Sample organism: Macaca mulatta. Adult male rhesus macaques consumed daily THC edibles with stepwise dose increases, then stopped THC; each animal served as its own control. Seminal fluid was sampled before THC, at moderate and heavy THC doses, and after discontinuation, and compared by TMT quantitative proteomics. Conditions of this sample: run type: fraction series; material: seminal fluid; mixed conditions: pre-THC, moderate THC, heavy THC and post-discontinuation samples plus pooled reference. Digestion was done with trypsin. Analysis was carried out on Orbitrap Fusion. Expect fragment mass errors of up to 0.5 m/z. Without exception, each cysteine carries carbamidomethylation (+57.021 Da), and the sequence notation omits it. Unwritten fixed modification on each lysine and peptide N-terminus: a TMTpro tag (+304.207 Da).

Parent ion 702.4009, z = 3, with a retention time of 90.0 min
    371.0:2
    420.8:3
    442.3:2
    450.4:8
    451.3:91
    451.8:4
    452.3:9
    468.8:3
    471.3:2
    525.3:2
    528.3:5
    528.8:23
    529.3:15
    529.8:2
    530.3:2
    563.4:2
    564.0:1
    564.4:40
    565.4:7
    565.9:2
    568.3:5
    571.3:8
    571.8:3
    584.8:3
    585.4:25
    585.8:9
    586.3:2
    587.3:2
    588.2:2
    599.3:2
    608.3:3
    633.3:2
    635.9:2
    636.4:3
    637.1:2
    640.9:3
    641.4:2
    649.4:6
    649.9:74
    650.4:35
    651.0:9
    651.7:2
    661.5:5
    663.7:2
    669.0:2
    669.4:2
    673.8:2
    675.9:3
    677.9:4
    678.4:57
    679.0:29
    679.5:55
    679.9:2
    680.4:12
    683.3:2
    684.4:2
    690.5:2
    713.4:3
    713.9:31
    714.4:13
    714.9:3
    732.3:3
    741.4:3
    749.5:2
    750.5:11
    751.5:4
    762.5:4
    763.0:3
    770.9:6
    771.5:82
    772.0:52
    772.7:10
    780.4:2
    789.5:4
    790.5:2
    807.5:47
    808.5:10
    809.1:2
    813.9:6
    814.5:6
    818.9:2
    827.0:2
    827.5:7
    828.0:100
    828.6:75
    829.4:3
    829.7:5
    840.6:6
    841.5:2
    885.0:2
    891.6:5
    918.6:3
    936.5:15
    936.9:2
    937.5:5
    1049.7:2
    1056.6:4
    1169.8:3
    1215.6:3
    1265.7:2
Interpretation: HWLVTDIEGADLK (prob. 99%)
Precursor error: -0.2 ppm; Intensity explained: 57%; Cleavages seen: 10 of 12; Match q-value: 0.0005; Precursor neutral mass: 2104.181 Da; Stretches of unproven order: W2-L3, T5-D6
Peak identities: 420.8 -> b4(2+), 442.3 -> b1, 451.3 -> y1, 468.8 -> y6(2+), 525.3 -> y7(2+), 528.8 -> b6(2+), 564.4 -> y2, 565.4 -> y2 M+1, 585.4 -> b7(2+), 649.9 -> b8(2+), 661.5 -> y3-H2O, 678.4 -> b9(2+), 713.4 -> a3, 713.9 -> b10(2+), 741.4 -> b3, 750.5 -> y4, 751.5 -> y4 M+1, 771.5 -> b11(2+), 789.5 -> y5-H2O, 790.5 -> y5-H2O M+1, 807.5 -> y5, 808.5 -> y5 M+1, 828.0 -> b12(2+), 840.6 -> b4, 841.5 -> b4 M+1, 918.6 -> y6-H2O, 936.5 -> y6, 1049.7 -> y7, 1056.6 -> b6, 1169.8 -> b7